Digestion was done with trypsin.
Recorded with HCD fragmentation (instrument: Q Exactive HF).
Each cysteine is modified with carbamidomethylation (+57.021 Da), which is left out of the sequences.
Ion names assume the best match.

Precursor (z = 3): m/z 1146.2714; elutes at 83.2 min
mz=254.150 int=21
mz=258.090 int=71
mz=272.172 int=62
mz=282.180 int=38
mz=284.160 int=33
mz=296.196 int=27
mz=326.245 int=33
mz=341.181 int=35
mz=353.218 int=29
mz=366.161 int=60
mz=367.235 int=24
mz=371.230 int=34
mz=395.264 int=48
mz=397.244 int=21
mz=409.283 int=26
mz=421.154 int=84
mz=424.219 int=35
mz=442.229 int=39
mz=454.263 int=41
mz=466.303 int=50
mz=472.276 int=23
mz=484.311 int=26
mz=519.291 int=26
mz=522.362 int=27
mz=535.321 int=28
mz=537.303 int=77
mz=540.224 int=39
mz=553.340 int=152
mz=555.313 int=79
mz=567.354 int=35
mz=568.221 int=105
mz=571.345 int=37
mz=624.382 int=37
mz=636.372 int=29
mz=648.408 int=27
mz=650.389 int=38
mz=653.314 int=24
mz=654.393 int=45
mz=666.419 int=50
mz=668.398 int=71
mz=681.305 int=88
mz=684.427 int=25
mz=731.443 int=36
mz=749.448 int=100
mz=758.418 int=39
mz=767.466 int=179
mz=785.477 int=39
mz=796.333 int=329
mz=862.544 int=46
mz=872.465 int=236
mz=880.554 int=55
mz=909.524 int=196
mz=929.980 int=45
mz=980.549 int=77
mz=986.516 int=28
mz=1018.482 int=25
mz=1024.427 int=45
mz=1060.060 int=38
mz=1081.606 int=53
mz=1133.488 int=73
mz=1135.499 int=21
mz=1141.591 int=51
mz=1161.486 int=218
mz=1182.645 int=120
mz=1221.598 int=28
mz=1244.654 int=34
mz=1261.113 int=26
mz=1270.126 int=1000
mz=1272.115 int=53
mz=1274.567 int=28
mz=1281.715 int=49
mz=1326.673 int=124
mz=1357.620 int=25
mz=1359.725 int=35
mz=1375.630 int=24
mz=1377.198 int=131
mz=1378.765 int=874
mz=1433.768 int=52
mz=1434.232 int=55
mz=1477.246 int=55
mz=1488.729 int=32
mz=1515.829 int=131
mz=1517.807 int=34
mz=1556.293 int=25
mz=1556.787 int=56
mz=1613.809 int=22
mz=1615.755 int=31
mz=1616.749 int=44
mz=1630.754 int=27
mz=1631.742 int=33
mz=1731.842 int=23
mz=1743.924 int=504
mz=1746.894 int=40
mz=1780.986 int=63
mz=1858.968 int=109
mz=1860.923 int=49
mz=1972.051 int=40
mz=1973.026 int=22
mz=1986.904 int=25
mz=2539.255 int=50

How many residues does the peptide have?
32 amino acid residues.

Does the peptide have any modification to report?
No modification to report.

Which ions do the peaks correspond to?
272.17,y2 +PR
553.34,y5 +PLA
624.38,y6 +A
909.52,y9 +PST
980.55,y10 +A
1081.61,y11 +T
1182.65,y12 +T
1281.72,y13 +V
1378.77,y14 +P
1515.83,y15 +H
758.42,y15++
1743.92,y17 +PM
872.47,y17++
1858.97,y18 +D
929.98,y18++
1972.05,y19 +I
986.52,y19++
1060.06,y20++ +F
1141.59,y21++ +Y
1221.60,y22++ +C
2539.26,y23 +P
1270.13,y23++
1326.67,y24++ +I
1377.20,y25++ +T
1477.25,y27++ +SL
1556.29,y29++ +GT
326.25,b3 +VLL
484.31,b5 +GT
571.35,b6 +S
684.43,b7 +L
785.48,b8 +T
1261.11,y23-H2O++
466.30,b5-H2O
666.42,b7-H2O
767.47,b8-H2O
880.55,b9-H2O
258.09,int. PC
282.18,int. APL
353.22,int. APLA
366.16,int. PMH
421.15,int. PCY
568.22,int. PCYF
681.31,int. PCYFI
796.33,int. PCYFID
1556.79,y29++ isotope

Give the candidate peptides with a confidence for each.
#1 VLLGTSLTIPCYFIDPMHPVTTAPSTAPLAPR 99%

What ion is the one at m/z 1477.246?
mz=1477.246; ion=y27++; description=the last 27 residues (SLTIPCYFIDPMHPVTTAPSTAPLAPR), charge 2+

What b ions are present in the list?
b3, b5, b6, b7 and b8.

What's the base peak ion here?
Identity of m/z 1270.126: y23++ - the last 23 residues (PCYFIDPMHPVTTAPSTAPLAPR), charge 2+.

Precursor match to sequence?
By calculation the m/z is 1146.2718, which means an error of -0.3 ppm.